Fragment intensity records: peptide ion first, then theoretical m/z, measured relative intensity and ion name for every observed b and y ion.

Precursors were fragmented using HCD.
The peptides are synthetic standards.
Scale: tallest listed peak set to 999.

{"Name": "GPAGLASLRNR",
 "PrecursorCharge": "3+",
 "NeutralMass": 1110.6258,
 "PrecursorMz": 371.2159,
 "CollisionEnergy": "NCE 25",
 "mz_array": [155.081, 175.119, 223.135, 226.119, 279.677, 283.140, 289.162, 323.193, 358.712, 396.224, 415.254, 443.764, 445.263, 479.283, 527.809, 558.347, 645.379, 716.416],
 "intensity_array": [100, 11, 1, 24, 1, 5, 5, 7, 49, 2, 48, 439, 1, 999, 16, 1, 4, 3],
 "assignment": ["b2", "y1", "y3++", "b3", "y4++", "b4", "y2", "y5++", "y6++", "b5", "y7++", "y8++", "y3", "y9++", "y10++", "y4", "y5", "y6"]}

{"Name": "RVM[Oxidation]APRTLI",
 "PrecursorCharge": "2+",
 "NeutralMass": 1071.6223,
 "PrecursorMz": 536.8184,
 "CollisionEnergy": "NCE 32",
 "mz_array": [132.102, 245.186, 256.177, 364.205, 414.729, 471.271, 474.249, 599.388, 670.425, 817.460, 916.528],
 "intensity_array": [910, 630, 205, 859, 616, 999, 511, 555, 357, 383, 494],
 "assignment": ["y1", "y2", "b2", "b6++", "b7++", "b8++", "b4", "y5", "y6", "y7", "y8"]}

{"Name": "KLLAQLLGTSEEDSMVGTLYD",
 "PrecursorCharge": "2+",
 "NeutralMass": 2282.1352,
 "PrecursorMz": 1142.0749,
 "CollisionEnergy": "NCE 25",
 "mz_array": [242.186, 297.108, 355.270, 410.192, 426.307, 511.240, 554.366, 568.261, 667.330, 667.450, 743.393, 780.534, 798.370, 808.914, 837.556, 858.448, 885.402, 886.959, 937.482, 938.603, 994.024, 1025.635, 1075.556, 1154.678, 1258.514, 1345.546, 1398.747, 1503.616, 1715.888],
 "intensity_array": [37, 563, 117, 306, 169, 135, 217, 678, 495, 419, 293, 811, 118, 287, 150, 708, 81, 219, 999, 371, 746, 118, 456, 112, 52, 54, 71, 69, 40],
 "assignment": ["b2", "y2", "b3", "y3", "b4", "y4", "b5", "y5", "y6", "b6", "b14++", "b7", "y7", "b15++", "b8", "b16++", "y8", "b17++", "b18++", "b9", "b19++", "b10", "b20++", "b11", "y11", "y12", "b13", "y14", "b16"]}

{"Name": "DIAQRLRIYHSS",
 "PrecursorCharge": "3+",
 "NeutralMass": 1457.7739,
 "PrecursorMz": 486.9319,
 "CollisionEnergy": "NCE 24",
 "mz_array": [106.050, 193.082, 229.118, 330.141, 427.254, 565.327, 615.839, 633.857, 677.373],
 "intensity_array": [57, 303, 49, 12, 9, 134, 138, 999, 39],
 "assignment": ["y1", "y2", "b2", "y3", "b7++", "b9++", "y10++", "b10++", "b11++"]}

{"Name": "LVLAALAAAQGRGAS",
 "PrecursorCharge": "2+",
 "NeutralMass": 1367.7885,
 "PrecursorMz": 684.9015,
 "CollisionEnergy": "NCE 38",
 "mz_array": [106.050, 177.087, 213.160, 234.108, 323.667, 326.244, 390.210, 397.281, 447.231, 468.318, 568.351, 575.290, 581.402, 646.327, 652.439, 717.364, 723.476, 788.401, 901.485, 972.522, 1043.559, 1135.695, 1156.643, 1255.712],
 "intensity_array": [8, 3, 999, 7, 3, 332, 39, 185, 187, 185, 4, 132, 25, 300, 14, 492, 3, 647, 372, 320, 270, 4, 198, 11],
 "assignment": ["y1", "y2", "b2", "y3", "y7++", "b3", "y4", "b4", "y5", "b5", "b12++", "y6", "b6", "y7", "b7", "y8", "b8", "y9", "y10", "y11", "y12", "b12", "y13", "y14"]}

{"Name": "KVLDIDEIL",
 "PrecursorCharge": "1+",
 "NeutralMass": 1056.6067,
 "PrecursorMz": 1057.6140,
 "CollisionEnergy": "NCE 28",
 "mz_array": [341.255, 456.282, 569.366, 684.393, 813.435, 926.519],
 "intensity_array": [74, 216, 321, 380, 571, 999],
 "assignment": ["b3", "b4", "b5", "b6", "b7", "b8"]}

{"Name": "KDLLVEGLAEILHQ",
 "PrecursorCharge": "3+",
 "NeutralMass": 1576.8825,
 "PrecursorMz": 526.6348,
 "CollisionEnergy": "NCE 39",
 "mz_array": [147.076, 244.129, 255.655, 284.135, 285.186, 349.708, 355.695, 357.213, 378.219, 397.219, 470.297, 510.303, 569.366, 639.346, 698.408, 710.383, 755.430, 823.467, 868.514, 880.489, 939.551, 1068.594],
 "intensity_array": [209, 151, 12, 999, 10, 27, 10, 143, 19, 377, 303, 286, 309, 288, 43, 397, 434, 30, 113, 59, 36, 22],
 "assignment": ["y1", "b2", "y4++", "y2", "b5++", "b6++", "y6++", "b3", "b7++", "y3", "b4", "y4", "b5", "y5", "b6", "y6", "b7", "y7", "b8", "y8", "b9", "b10"]}

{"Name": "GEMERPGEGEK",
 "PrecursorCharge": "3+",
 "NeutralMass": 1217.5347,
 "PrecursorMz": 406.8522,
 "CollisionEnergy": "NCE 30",
 "mz_array": [147.113, 187.071, 276.155, 308.650, 333.177, 379.169, 386.701, 451.222, 462.219, 516.743, 519.241, 581.264, 616.294, 700.308, 757.330, 772.395, 886.372, 901.437],
 "intensity_array": [261, 266, 11, 33, 126, 31, 195, 381, 11, 999, 41, 10, 183, 95, 116, 38, 220, 53],
 "assignment": ["y1", "b2", "y2", "y6++", "y3", "b7++", "y7++", "y8++", "y4", "y9++", "y5", "y10++", "y6", "b6", "b7", "y7", "b8", "y8"]}

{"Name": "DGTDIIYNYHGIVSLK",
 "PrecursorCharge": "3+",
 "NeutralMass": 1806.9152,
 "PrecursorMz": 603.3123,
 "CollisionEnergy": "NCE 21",
 "mz_array": [147.113, 173.056, 274.103, 347.229, 377.235, 389.130, 446.297, 458.766, 502.214, 515.788, 597.319, 615.298, 616.403, 653.861, 710.403, 753.462, 767.917, 778.362, 818.441, 846.951, 916.525, 1030.568, 1193.631],
 "intensity_array": [9, 32, 65, 6, 6, 83, 2, 14, 87, 47, 999, 39, 14, 547, 203, 10, 220, 7, 53, 21, 4, 5, 3],
 "assignment": ["y1", "b2", "b3", "y3", "y7++", "b4", "y4", "y8++", "b5", "y9++", "y10++", "b6", "y6", "y11++", "y12++", "y7", "y13++", "b7", "y14++", "y15++", "y8", "y9", "y10"]}

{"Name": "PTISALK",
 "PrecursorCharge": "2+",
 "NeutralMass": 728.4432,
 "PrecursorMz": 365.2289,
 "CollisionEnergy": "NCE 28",
 "mz_array": [147.113, 199.108, 260.197, 331.234, 399.224, 418.266, 531.350, 583.345, 632.398],
 "intensity_array": [379, 290, 181, 113, 60, 291, 561, 83, 999],
 "assignment": ["y1", "b2", "y2", "y3", "b4", "y4", "y5", "b6", "y6"]}